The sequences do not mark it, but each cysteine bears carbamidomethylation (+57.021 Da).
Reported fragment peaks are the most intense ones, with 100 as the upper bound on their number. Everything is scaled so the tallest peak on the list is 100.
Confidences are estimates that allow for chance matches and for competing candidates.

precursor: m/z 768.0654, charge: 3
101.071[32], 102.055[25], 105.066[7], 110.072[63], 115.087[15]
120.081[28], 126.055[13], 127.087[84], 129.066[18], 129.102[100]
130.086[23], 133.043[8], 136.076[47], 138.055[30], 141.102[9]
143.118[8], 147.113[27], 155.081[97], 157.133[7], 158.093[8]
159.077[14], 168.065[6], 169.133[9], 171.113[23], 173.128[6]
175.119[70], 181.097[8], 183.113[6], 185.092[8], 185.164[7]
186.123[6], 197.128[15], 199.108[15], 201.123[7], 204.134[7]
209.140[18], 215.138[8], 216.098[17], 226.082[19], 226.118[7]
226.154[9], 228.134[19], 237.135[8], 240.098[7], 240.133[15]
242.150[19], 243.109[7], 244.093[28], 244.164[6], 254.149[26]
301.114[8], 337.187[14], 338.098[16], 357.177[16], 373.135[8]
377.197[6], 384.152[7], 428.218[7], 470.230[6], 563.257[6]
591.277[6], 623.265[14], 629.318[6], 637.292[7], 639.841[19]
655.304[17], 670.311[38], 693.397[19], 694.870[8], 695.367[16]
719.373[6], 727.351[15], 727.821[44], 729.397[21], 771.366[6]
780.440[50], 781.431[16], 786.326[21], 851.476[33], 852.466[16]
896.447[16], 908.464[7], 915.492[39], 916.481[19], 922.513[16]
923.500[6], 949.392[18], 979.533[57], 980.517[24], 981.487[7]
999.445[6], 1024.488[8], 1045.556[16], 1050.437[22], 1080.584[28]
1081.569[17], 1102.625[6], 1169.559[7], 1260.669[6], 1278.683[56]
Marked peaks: 175.119 (y1); 693.397 (y6); 780.440 (y7); 851.476 (y8); 922.513 (y9); 979.533 (y10); 1080.584 (y11); 1278.683 (y13); 639.841 (y13++); 155.081 (b2); 254.149 (b3); 470.230 (b5); 655.304 (b7); 896.447 (b9); 1024.488 (b10); 158.093 (y1-NH3); 1260.669 (y13-H2O); 694.870 (y14-H2O++); 695.367 (y14-NH3++); 908.464 (y18-NH3++); 337.187 (b4-H2O); 637.292 (b7-H2O); 127.087 (a2); 226.154 (a3); 216.098 (internal-ASG); 301.114 (internal-N[+0.9840]GQ); 357.177 (internal-PTTG); 101.071 (Q immonium); 136.076 (Y immonium)
Best match: GPVTN[+0.9840]GQLQQPTTGAASGGYIKR 0.95; GPVTNGQ[+0.9840]LQQPTTGAASGGYIKR 0.05
Modifications: deamidation on N5; Calculated monoisotopic mass: 2301.1713 Da; Error: +1.3 ppm; Bond coverage: 13 of 22; Protein's organism: Homo sapiens

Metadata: organism=Homo sapiens. Conditions of this sample: material: primary fibroblasts; treatment: interleukin 1-beta; extract: cytoplasmic fraction; method: Q Exactive, data-dependent, label-free. Fragmentation was done with HCD.